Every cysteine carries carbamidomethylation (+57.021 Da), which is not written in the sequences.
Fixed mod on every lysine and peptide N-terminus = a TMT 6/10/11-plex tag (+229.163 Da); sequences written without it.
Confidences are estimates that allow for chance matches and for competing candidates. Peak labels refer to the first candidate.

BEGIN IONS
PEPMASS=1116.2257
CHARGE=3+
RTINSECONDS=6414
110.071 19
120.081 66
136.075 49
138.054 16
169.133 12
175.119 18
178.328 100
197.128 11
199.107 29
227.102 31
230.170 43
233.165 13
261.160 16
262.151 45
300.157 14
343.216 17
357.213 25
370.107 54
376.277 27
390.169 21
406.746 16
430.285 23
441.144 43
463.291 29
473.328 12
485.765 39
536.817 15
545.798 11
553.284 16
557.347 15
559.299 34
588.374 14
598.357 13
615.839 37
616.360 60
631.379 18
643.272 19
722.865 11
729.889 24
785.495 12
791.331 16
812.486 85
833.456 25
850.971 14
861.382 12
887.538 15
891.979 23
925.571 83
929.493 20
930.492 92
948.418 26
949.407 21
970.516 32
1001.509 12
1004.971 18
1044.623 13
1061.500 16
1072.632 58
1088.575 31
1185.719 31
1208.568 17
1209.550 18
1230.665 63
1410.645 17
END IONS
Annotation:
175.119  y1
262.151  y2
643.272  y5
861.382  y7
948.418  y8
1061.500  y9
1208.568  y10
430.285  b2
616.360  b3
812.486  b5
925.571  b6
1072.632  b7
1185.719  b8
598.357  b3-H2O
588.374  a3
110.071  Imm-H
120.081  Imm-F
136.075  Imm-Y
230.170  intact tag
What it could be:
1. LSWPVLFLYPEYAQSDFISAFHEDSR (prob. 99%)
Modifications: only the fixed ones; Calculated monoisotopic mass: 3345.6549 Da; Precursor error: +0.1 ppm; Matched intensity: 38%; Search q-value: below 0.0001; Protein: Tetratricopeptide repeat protein 4 (TTC4, O95801); Residues: 274-299; Taxon: Homo sapiens; Precursor neutral mass: 3345.655 Da

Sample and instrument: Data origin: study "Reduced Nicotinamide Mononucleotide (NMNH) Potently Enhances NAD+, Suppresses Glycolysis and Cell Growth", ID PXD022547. Sample species: Homo sapiens. Experimental condition: material: cultured cells. Proteolytic enzyme: trypsin. Mass spectrometer: Orbitrap Fusion Lumos. Fragmentation method: HCD.